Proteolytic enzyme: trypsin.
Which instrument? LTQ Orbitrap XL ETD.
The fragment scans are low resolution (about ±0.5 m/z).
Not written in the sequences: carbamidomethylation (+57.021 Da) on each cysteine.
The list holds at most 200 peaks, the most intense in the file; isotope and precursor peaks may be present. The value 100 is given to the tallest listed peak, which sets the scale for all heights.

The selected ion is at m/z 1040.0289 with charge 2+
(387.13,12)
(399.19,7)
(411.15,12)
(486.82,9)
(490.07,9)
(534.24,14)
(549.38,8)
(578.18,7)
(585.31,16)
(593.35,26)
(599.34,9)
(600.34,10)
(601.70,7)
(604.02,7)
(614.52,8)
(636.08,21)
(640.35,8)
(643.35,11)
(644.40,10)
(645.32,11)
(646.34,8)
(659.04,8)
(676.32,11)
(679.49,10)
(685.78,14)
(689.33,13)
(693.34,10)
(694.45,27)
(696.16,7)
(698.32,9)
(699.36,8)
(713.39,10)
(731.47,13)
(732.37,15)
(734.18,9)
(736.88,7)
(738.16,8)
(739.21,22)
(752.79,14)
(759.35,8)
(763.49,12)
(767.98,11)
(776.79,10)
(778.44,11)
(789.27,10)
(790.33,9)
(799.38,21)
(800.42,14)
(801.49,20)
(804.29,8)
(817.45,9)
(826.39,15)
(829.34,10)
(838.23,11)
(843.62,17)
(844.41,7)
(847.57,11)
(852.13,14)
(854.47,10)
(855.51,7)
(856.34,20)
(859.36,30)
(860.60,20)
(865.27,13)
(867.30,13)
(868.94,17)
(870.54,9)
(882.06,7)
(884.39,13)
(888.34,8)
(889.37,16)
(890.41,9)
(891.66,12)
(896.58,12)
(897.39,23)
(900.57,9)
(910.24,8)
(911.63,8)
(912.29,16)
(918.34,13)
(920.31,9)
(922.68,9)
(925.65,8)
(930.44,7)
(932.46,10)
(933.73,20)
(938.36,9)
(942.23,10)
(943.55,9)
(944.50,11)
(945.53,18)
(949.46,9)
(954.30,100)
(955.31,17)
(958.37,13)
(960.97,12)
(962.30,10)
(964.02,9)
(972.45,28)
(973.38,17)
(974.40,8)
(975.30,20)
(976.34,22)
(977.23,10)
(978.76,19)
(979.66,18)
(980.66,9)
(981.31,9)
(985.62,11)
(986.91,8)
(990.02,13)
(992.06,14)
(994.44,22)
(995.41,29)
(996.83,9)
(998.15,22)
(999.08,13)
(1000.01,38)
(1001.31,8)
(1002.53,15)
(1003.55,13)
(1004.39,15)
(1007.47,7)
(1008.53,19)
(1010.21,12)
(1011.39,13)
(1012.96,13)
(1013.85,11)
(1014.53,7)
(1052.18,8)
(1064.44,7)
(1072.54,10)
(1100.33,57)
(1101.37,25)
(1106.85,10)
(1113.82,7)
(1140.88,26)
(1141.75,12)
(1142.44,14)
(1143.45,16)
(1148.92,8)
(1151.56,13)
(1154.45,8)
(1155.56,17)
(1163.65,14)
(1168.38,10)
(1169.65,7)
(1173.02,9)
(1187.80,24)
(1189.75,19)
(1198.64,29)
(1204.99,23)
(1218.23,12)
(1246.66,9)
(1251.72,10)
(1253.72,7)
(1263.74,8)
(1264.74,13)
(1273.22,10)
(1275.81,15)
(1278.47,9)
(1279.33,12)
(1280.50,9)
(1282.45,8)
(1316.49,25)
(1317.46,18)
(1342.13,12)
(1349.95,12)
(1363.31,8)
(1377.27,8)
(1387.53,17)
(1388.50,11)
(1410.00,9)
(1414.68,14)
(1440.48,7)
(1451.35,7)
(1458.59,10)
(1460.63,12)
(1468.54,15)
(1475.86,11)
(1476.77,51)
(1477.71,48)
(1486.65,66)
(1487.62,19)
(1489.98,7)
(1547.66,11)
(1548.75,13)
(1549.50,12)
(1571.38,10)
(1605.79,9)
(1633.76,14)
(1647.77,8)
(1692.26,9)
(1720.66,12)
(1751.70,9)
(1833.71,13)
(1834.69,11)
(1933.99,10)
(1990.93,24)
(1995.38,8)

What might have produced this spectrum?
AVDRECGALQSEAVFSLVK, 0.99

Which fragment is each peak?
593.35 -> y5+, 763.49 -> y7+, 859.36 -> b8+, 972.45 -> b9+, 1100.33 -> b10+, 1316.49 -> b12+, 1387.53 -> b13+, 1486.65 -> b14+, 1633.76 -> b15+, 1990.93 -> y18-NH3+, 713.39 -> b6-H2O+, 1169.65 -> b11-H2O+, 973.38 -> b9+ 13C, 1101.37 -> b10+ 13C, 1317.46 -> b12+ 13C, 1388.50 -> b13+ 13C, 1487.62 -> b14+ 13C